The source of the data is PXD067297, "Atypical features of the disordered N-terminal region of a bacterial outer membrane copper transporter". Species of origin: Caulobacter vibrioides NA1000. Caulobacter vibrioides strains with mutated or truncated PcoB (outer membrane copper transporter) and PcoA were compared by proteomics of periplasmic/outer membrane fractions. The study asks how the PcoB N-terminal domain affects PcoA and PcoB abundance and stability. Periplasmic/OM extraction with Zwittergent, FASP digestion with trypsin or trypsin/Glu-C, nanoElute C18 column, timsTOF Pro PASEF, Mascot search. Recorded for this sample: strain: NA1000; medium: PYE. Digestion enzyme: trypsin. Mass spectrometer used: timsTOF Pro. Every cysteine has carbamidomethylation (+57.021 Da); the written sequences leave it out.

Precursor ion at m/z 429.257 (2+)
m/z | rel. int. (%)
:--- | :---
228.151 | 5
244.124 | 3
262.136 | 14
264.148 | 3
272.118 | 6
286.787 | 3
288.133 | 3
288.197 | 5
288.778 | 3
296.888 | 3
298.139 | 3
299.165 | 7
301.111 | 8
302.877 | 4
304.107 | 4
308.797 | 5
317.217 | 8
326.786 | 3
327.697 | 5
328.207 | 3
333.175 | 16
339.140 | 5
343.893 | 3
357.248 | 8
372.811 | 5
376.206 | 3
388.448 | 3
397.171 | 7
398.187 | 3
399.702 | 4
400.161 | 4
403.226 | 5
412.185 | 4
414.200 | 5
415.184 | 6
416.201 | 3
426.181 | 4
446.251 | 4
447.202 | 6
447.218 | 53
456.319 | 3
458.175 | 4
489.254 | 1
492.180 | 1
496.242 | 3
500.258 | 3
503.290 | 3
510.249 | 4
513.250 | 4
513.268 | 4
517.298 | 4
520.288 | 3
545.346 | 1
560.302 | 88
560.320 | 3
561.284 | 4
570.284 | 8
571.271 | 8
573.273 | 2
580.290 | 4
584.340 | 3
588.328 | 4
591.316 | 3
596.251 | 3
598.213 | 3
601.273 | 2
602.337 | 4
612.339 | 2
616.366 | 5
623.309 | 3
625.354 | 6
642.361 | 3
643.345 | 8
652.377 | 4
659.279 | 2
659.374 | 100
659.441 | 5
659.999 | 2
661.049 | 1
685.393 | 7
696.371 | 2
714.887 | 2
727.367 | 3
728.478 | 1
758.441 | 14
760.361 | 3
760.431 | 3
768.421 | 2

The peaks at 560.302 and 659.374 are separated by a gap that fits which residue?
The peaks are 99.072 apart, matching valine (V) with residue mass 99.068.

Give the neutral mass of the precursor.
The neutral mass is 856.499 Da, from (m/z − 1.00728) × 2.

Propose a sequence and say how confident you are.
  VVVINADK, 0.99

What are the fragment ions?
262.136 y2, 333.175 y3, 447.218 y4, 560.302 y5, 659.374 y6, 758.441 y7, 301.111 int NAD

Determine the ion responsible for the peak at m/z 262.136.
That's y2 at m/z 262.136, in other words the last 2 residues (DK), charge 1+.